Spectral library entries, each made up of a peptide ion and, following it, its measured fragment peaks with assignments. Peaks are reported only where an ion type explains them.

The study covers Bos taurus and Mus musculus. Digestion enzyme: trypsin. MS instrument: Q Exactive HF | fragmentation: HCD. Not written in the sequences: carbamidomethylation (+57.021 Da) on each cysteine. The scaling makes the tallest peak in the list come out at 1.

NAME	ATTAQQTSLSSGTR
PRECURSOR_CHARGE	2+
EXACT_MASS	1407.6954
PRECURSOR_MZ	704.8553
| peak | mz | abundance | assignment |
| --- | --- | --- | --- |
| 1 | 101.071 | 0.119 | imm Q |
| 2 | 145.097 | 0.195 | a2 |
| 3 | 155.082 | 0.126 | b2-H2O |
| 4 | 173.092 | 0.288 | b2 |
| 5 | 175.119 | 0.127 | y1 |
| 6 | 200.102 | 0.140 | int(AQ) |
| 7 | 201.124 | 0.059 | int(SL) |
| 8 | 256.129 | 0.559 | b3-H2O |
| 9 | 257.125 | 0.113 | int(QQ) |
| 10 | 274.141 | 0.074 | b3 |
| 11 | 283.141 | 0.118 | int(TAQ-H2O) |
| 12 | 301.151 | 0.142 | int(TAQ) |
| 13 | 327.166 | 0.250 | b4-H2O |
| 14 | 333.188 | 0.091 | y3 |
| 15 | 345.177 | 0.093 | b4 |
| 16 | 420.223 | 0.178 | y4 |
| 17 | 507.253 | 0.476 | y5 |
| 18 | 523.767 | 0.217 | y10-H2O^2 |
| 19 | 620.336 | 0.253 | y6 |
| 20 | 707.369 | 0.507 | y7 |
| 21 | 808.414 | 1.000 | y8 |
| 22 | 918.464 | 0.140 | y9-H2O |
| 23 | 919.441 | 0.210 | y9-NH3 |
| 24 | 936.474 | 0.889 | y9 |
| 25 | 1046.528 | 0.096 | y10-H2O |
| 26 | 1047.510 | 0.237 | y10-NH3 |
| 27 | 1064.530 | 0.521 | y10 |
| 28 | 1135.576 | 0.287 | y11 |
| 29 | 1236.622 | 0.145 | y12 |
Match confidence: almost certain

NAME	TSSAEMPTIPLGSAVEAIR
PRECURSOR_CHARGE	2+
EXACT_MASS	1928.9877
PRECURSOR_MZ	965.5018
| peak | mz | abundance | assignment |
| --- | --- | --- | --- |
| 1 | 159.076 | 0.030 | int(SA) |
| 2 | 175.119 | 0.047 | y1 |
| 3 | 181.097 | 0.055 | int(PT-H2O) |
| 4 | 199.107 | 0.045 | int(PT) |
| 5 | 201.087 | 0.032 | int(AE) |
| 6 | 258.107 | 0.046 | b3-H2O |
| 7 | 288.118 | 0.061 | int(SAE) |
| 8 | 329.144 | 0.059 | b4-H2O |
| 9 | 347.156 | 0.035 | b4 |
| 10 | 359.240 | 0.048 | y3 |
| 11 | 375.151 | 0.031 | int(SSAE) |
| 12 | 458.187 | 0.082 | b5-H2O |
| 13 | 476.198 | 0.096 | b5 |
| 14 | 506.796 | 0.028 | y10^2 |
| 15 | 589.226 | 0.051 | b6-H2O |
| 16 | 607.235 | 0.031 | b6 |
| 17 | 802.439 | 0.046 | y8 |
| 18 | 995.555 | 0.033 | y10-NH3 |
| 19 | 1012.576 | 0.911 | y10 |
| 20 | 1125.653 | 0.061 | y11 |
| 21 | 1226.703 | 0.056 | y12 |
| 22 | 1305.757 | 0.038 | y13-H2O |
| 23 | 1323.759 | 1.000 | y13 |
| 24 | 1454.797 | 0.128 | y14 |
| 25 | 1583.836 | 0.035 | y15 |
Match confidence: almost certain

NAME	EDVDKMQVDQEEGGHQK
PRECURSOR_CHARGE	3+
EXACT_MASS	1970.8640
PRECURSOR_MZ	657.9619
| peak | mz | abundance | assignment |
| --- | --- | --- | --- |
| 1 | 147.113 | 0.297 | y1 |
| 2 | 215.102 | 0.271 | int(DV) |
| 3 | 217.081 | 0.249 | a2 |
| 4 | 227.066 | 0.611 | b2-H2O |
| 5 | 244.092 | 0.306 | int(DQ) |
| 6 | 244.128 | 0.310 | int(DK) |
| 7 | 245.077 | 0.549 | b2 |
| 8 | 257.160 | 0.366 | y2-H2O |
| 9 | 258.145 | 0.591 | y2-NH3 |
| 10 | 260.106 | 0.306 | int(MQ) |
| 11 | 275.171 | 0.360 | y2 |
| 12 | 412.229 | 0.303 | y3 |
| 13 | 447.708 | 0.274 | y8-H2O^2 |
| 14 | 526.273 | 1.000 | y5 |
| 15 | 637.303 | 0.426 | y6-H2O |
| 16 | 655.313 | 0.752 | y6 |
| 17 | 700.297 | 0.922 | b6-H2O |
| 18 | 718.313 | 0.313 | b6 |
| 19 | 766.339 | 0.404 | y7-H2O |
| 20 | 784.358 | 0.680 | y7 |
| 21 | 828.360 | 0.740 | b7-H2O |
| 22 | 846.364 | 0.342 | b7 |
| 23 | 895.390 | 0.791 | y8-NH3 |
| 24 | 1027.441 | 0.790 | y9 |
| 25 | 1042.450 | 0.271 | b9-H2O |
| 26 | 1126.522 | 0.341 | y10 |
Match confidence: almost certain

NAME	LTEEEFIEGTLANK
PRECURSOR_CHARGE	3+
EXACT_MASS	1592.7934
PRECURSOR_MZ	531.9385
| peak | mz | abundance | assignment |
| --- | --- | --- | --- |
| 1 | 120.081 | 1.000 | imm F |
| 2 | 129.102 | 0.350 | y1-H2O |
| 3 | 147.112 | 0.195 | y1 |
| 4 | 187.144 | 0.284 | a2 |
| 5 | 197.128 | 0.225 | b2-H2O |
| 6 | 215.139 | 0.249 | b2 |
| 7 | 259.090 | 0.244 | int(EE) |
| 8 | 261.155 | 0.557 | y2 |
| 9 | 326.172 | 0.183 | b3-H2O |
| 10 | 332.191 | 0.632 | y3 |
| 11 | 360.140 | 0.233 | int(TEE) |
| 12 | 388.137 | 0.203 | int(EEE) |
| 13 | 406.162 | 0.210 | int(EEF) |
| 14 | 445.277 | 0.247 | y4 |
| 15 | 489.186 | 0.249 | int(TEEE) |
| 16 | 602.266 | 0.241 | b5 |
| 17 | 603.348 | 0.638 | y6 |
| 18 | 714.371 | 0.247 | y7-H2O |
| 19 | 731.320 | 0.175 | b6-H2O |
| 20 | 732.387 | 0.543 | y7 |
| 21 | 749.335 | 0.188 | b6 |
Match confidence: almost certain